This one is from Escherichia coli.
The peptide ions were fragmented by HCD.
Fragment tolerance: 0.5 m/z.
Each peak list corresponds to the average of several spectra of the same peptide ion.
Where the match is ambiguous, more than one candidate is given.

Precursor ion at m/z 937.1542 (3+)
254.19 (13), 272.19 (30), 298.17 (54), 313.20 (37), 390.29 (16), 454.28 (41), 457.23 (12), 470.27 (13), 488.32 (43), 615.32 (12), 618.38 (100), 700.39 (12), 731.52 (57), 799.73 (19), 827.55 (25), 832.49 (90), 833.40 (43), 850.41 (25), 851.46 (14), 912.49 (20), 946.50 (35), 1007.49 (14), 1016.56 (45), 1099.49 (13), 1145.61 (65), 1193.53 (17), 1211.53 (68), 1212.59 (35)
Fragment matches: y4 at 390.29 | y6 at 618.38 | y7 at 731.52 | y8 at 832.49 | y10 at 1016.56 | y11 at 1145.61 | y15++ at 799.73 | b8 at 827.55 | b12 at 1211.53 | y5-NH3 at 470.27 | b12-H2O at 1193.53 | a7 at 700.39 | y8 isotope at 833.40 | b12 isotope at 1212.59
Candidates: {"GEPAEFPVN(deam)GVIPGWIEALTLMPVGSK": 0.90}
Modified residues: deamidation on N9; Chemical formula: C130H201N29O38S; Protein: FKBP-type 22 kDa peptidyl-prolyl cis-trans isomerase (fklB, P0A9L3); Residues whose order the peaks leave open: G1-V8, N9-I12, P13-I16, A18-L19, M22-P23, V24-K27